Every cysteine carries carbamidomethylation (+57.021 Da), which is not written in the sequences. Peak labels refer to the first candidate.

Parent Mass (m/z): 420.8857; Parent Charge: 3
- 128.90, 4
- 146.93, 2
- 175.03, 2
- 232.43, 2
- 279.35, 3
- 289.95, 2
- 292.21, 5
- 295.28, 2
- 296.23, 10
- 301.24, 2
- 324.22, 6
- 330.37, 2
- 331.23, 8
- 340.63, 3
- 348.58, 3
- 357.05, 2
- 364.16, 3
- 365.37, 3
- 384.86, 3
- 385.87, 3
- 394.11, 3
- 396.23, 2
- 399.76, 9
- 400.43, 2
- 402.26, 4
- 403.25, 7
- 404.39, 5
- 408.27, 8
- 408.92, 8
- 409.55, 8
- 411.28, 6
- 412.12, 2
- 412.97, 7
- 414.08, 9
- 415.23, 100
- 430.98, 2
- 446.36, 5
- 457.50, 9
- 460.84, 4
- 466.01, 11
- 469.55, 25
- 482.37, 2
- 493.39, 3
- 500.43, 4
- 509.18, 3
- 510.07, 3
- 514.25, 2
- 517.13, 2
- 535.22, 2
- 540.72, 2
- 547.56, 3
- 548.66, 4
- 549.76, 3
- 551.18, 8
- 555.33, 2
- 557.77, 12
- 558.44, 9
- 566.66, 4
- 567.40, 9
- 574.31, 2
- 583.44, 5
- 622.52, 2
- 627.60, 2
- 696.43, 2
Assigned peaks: y4 446.36 | y5 +H 583.44 | y6 +L 696.43 | y8(2+) +LK 469.55 | b2 +CY 324.22 | b7(2+) 466.01 | b9(2+) +SP 557.77 | a2 296.23 | parent-18(3+) 415.23
Proposed peptides:
  CYLKLHDSPK (0.99)
Modifications: only the fixed ones; Elemental formula: C56H89N15O16S; Monoisotopic mass: 1259.6332 Da; Precursor mass error: +1.6 ppm; Matched intensity: 45%; Observed mass: 1259.635 Da; Order taken from the database: C1-Y2, L3-K4, S8-P9

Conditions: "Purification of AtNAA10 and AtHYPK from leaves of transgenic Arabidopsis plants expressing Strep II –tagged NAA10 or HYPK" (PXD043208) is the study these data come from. The biological source of the sample is Arabidopsis thaliana. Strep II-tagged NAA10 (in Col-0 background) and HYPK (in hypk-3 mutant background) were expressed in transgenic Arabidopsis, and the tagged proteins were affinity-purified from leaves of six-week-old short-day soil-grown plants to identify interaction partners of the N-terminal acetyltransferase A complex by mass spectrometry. Conditions of this sample: material: leaf; time: 6 weeks after germination; medium: soil, short-day; extract: Strep-Tactin XT affinity pull-down eluate. The sample was digested using trypsin. MS instrument: Q Exactive HF | fragmentation: CID. Fragments were measured at unit resolution, so match them within 0.5 m/z.